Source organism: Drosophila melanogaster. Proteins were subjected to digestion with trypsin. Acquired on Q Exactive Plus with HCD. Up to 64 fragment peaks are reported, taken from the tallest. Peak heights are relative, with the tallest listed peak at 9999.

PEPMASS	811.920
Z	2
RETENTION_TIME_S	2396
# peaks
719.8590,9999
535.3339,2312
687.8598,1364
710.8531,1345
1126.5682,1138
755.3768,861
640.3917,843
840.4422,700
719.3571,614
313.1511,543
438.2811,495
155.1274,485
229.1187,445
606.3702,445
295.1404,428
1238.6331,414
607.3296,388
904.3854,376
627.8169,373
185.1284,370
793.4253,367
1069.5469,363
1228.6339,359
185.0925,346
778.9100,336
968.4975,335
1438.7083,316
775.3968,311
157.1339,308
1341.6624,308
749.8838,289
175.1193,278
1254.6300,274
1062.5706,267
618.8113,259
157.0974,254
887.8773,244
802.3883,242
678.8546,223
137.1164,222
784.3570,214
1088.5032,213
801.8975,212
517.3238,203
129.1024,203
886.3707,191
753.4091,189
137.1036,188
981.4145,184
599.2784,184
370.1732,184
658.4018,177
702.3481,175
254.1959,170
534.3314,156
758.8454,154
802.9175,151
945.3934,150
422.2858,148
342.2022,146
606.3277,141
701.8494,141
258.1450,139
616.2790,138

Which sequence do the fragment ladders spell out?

With m/z 811.920 and charge 2+, the precursor has a neutral mass of 1621.825 Da.

From the C-terminus, the y series, with water plus one proton (19.018) as its origin:
y1 155.1274: +136.1096 = K(+8.01)
y2 254.1959: +99.0685 = V
y4 438.2811: +184.0852 = tentatively P + S, order unknown
y5 535.3339: +97.0528 = P
y6 606.3702: +71.0363 = A
y7 753.4091: +147.0389 = M(+15.99)
y8 840.4422: +87.0331 = S
y9 968.4975: +128.0553 = Q
y10 1069.5469: +101.0494 = T
y11 1126.5682: +57.0213 = G
y12 1254.6300: +128.0618 = Q
y13 1341.6624: +87.0324 = S
y14 1438.7083: +97.0459 = P
Final y -> MH+: 184.12 = tentatively A + L/I, order unknown

Take a proton (1.007) as the start and read the b series from the N-terminus:
b2 185.1284: +184.1211 = tentatively A + L/I, order unknown
b? 1088.5032: +903.3748 = an unassigned stretch

Result: {184.1211}PSQGTQSM[+15.9949]AP{184.0852}VK[+8.0142], incomplete where a mass is shown.

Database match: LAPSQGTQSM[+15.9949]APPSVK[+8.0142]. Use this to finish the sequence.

184.1211: LA, 184.121 by calculation
184.0852: PS, 184.085 by calculation
The whole peptide comes to 1621.823 Da, against 1621.825 measured.

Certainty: 0.99
Marked peaks:
* 719.8590 = y14^2
* 535.3339 = y5
* 687.8598 = y14-CH4SO^2
* 710.8531 = y14-H2O^2
* 1126.5682 = y11
* 755.3768 = y15^2
* 840.4422 = y8
* 313.1511 = int. PSQ
* 438.2811 = y4
* 155.1274 = y1
* 606.3702 = y6
* 295.1404 = int. PSQ-H2O
* 627.8169 = y12^2
* 185.1284 = b2
* 1069.5469 = y10
* 185.0925 = int. PS
* 968.4975 = y9
* 1438.7083 = y14
* 157.1339 = a2
* 1341.6624 = y13
* 1254.6300 = y12
* 1062.5706 = y11-CH4SO
* 618.8113 = y12-H2O^2
* 157.0974 = int. PS-CO
* 137.1164 = y1-H2O
* 1088.5032 = b11
* 517.3238 = y5-H2O
* 753.4091 = y7
* 599.2784 = int. PSQGTQ
* 370.1732 = int. PSQG
* 254.1959 = y2
* 802.9175 = precursor-H2O^2